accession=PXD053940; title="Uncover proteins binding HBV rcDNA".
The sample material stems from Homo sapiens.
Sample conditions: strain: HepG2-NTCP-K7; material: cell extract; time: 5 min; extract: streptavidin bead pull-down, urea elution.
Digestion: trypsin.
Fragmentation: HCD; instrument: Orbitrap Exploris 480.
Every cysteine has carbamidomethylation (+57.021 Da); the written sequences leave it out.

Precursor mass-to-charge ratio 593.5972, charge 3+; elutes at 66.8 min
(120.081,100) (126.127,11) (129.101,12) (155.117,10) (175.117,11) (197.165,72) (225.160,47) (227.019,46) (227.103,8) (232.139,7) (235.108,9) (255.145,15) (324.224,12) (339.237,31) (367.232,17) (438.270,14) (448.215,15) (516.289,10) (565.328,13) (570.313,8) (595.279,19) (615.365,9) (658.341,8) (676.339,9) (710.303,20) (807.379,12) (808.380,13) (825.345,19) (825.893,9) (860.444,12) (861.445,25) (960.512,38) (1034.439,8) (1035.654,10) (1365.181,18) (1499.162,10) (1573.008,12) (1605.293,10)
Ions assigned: 120.081 imm. F | 175.117 y1 | 232.139 y2 | 448.215 y4 | 595.279 y5 | 658.341 b6-H2O | 676.339 b6 | 710.303 y6 | 807.379 b7 | 825.345 y7
Rank 1: HPNLVDMFDDFSEGR
Certainty: very strong, 99%
Modified residues: none; Formula: C77H111N21O26S; Calculated mass: 1777.7730 Da; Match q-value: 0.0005; From protein: Isoform 2 of Transcription factor GATA-4 (GATA4, P43694-2); Taxon: Homo sapiens; Precursor neutral mass: 1777.770 Da; Order not fixed by the main ion series: H1-D6, S12-E13